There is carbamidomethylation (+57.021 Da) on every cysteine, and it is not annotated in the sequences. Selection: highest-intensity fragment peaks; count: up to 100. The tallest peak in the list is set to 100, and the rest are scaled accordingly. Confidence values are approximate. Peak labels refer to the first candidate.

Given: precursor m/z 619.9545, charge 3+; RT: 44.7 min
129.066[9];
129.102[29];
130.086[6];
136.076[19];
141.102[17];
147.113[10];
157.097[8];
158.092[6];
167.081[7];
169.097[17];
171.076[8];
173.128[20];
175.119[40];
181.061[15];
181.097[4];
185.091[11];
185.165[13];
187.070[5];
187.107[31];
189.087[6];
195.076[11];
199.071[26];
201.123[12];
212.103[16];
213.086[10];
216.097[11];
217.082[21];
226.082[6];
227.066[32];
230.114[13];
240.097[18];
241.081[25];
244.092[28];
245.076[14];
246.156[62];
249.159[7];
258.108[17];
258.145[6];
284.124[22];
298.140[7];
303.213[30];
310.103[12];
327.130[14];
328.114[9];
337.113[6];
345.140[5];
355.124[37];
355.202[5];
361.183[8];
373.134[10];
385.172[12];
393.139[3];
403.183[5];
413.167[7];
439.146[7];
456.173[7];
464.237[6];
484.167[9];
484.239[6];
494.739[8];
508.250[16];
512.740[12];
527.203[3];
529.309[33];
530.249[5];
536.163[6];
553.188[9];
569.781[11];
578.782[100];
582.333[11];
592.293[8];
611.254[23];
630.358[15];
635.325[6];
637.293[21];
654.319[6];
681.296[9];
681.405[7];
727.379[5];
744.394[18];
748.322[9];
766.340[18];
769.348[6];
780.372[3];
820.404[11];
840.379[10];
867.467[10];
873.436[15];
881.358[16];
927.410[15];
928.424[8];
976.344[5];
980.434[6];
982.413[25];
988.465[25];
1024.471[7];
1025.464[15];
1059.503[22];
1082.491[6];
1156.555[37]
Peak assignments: 175.12 -> y1 | 303.21 -> y2 | 529.31 -> y4 | 630.36 -> y5 | 744.39 -> y6 | 873.44 -> y7 | 988.47 -> y8 | 494.74 -> y8++ | 1059.50 -> y9 | 530.25 -> y9++ | 1156.56 -> y10 | 578.78 -> y10++ | 635.33 -> y11++ | 245.08 -> b2 | 373.13 -> b3 | 158.09 -> y1-NH3 | 727.38 -> y6-NH3 | 569.78 -> y10-H2O++ | 227.07 -> b2-H2O | 355.12 -> b3-H2O | 484.17 -> b4-H2O | 217.08 -> a2 | 345.14 -> a3 | 284.12 -> internal PAD | 413.17 -> internal PADE
Assignment: EDQESLPADENTPEKR
Estimated confidence: 0.99
Modified residues: none; Theoretical neutral mass: 1856.8388 Da; Cleavages seen: 12 of 15; Protein match: Recoverin (rcvrn2, Q6PC38); Species: Danio rerio; Order not fixed by the main ion series: E1-D2, E4-S5, P13-E14

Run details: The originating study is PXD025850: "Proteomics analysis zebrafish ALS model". The sample was obtained from Danio rerio. Experimental condition: material: whole larvae; time: 6 days post fertilization. The sample was digested using trypsin. The experiment used Q Exactive as its mass spectrometer.